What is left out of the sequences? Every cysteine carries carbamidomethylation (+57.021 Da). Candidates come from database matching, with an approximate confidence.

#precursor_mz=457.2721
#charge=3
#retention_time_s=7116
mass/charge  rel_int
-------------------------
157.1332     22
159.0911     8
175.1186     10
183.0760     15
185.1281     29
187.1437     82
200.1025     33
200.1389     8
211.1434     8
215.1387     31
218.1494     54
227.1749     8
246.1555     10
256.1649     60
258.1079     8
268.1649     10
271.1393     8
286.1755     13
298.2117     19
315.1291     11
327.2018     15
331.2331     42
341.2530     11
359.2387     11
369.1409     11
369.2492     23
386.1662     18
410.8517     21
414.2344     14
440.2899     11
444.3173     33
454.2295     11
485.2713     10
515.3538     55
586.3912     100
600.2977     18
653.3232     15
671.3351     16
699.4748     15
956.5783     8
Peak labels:
y2: 218.15
y3: 331.23
y4: 444.32
y5: 515.35
y6: 586.39
y7: 699.47
y10: 956.58
b2: 215.14
b3: 286.18
b4: 414.23
b5: 485.27
b6: 600.30
b7: 671.34
y2-H2O: 200.14
b3-H2O: 268.16
b7-H2O: 653.32
a2: 187.14
internal LA-CO: 157.13
internal LA: 185.13
internal AQ: 200.10
internal LL: 227.17
internal ALA: 256.16
internal ADA: 258.11
internal AQA: 271.14
internal ALL: 298.21
internal QAD: 315.13
internal ALAA: 327.20
internal LAAL: 369.25
internal AQAD: 386.17
Sequence: TLAQADALAALLAK - 99%
Theoretical neutral mass: 1368.7977 Da; Precursor error: -2.3 ppm; Matched intensity: 86%; Bond coverage: 11 of 13; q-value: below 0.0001; Source protein: Adenylate kinase (adk-1, Q5LW36); Location: 88-101

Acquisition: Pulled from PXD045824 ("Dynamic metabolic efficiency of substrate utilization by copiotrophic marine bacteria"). Organisms in this study: Alteromonas macleodii and Ruegeria pomeroyi DSS-3. Recorded for this sample: strain: DSS-3; material: cells; medium: acetate. Peptides were generated by digestion with trypsin. The data come from Orbitrap Fusion.